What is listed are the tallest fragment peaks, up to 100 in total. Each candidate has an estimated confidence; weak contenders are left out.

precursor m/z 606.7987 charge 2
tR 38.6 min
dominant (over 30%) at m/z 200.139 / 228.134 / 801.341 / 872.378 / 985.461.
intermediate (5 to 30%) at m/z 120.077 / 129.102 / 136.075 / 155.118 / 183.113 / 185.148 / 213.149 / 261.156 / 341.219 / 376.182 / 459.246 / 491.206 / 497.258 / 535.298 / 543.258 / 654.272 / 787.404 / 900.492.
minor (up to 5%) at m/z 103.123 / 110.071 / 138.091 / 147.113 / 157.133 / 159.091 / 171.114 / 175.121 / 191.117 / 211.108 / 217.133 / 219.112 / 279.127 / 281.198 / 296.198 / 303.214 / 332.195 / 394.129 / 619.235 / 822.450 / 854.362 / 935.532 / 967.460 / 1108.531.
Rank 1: NLIAFYDDNK
Assignment confidence: confident
Modifications: none
Molecular formula: C55H81N13O18
Monoisotopic mass: 1211.5823 Da
Mass error: +0.5 ppm
Matched intensity: 76%
Cleavages seen: 8 of 9
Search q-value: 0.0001
Peak annotations: 200.139 -> a2; 872.378 -> y7; 228.134 -> b2; 985.461 -> y8; 801.341 -> y6; 341.219 -> b3; 654.272 -> y5; 129.102 -> y1-H2O; 261.156 -> y2; 491.206 -> y4; 376.182 -> y3; 136.075 -> imm(Y); 219.112 -> internal AF; 854.362 -> y7-H2O; 332.195 -> internal IAF; 191.117 -> internal AF-CO; 147.113 -> y1; 967.460 -> y8-H2O; 211.108 -> b2-NH3

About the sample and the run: Proteins were digested with trypsin.